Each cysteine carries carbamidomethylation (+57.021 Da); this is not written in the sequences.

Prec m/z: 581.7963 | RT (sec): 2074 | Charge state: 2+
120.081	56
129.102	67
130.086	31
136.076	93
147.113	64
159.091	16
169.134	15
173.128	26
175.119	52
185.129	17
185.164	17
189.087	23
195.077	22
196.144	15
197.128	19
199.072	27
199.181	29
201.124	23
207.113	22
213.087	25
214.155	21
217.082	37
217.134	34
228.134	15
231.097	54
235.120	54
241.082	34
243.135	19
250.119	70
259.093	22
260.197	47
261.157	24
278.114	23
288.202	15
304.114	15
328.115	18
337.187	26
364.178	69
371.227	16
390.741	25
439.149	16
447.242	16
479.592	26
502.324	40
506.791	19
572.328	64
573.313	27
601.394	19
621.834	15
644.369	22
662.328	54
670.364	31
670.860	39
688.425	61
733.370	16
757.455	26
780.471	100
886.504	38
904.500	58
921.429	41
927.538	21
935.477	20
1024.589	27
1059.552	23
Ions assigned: 147.113 is y1, 260.197 is y2, 502.324 is y4, 601.394 is y5, 688.425 is y6, 904.500 is y8, 259.093 is b2, 129.102 is y1-H2O, 130.086 is y1-NH3, 371.227 is y3-H2O, 241.082 is b2-H2O, 328.115 is b3-H2O, 231.097 is a2, 304.114 is int SES
Best candidate: EESESVLELK
Match confidence: confident
PTMs: none
Precursor mass error: +1.3 ppm
Matched intensity: 26%
Bonds covered: 6 of 9
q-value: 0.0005
Measured neutral mass: 1161.578 Da

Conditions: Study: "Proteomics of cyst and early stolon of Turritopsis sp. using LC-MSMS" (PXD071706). Digestion of the proteins employed trypsin. MS/MS on LTQ Orbitrap, fragmentation by HCD.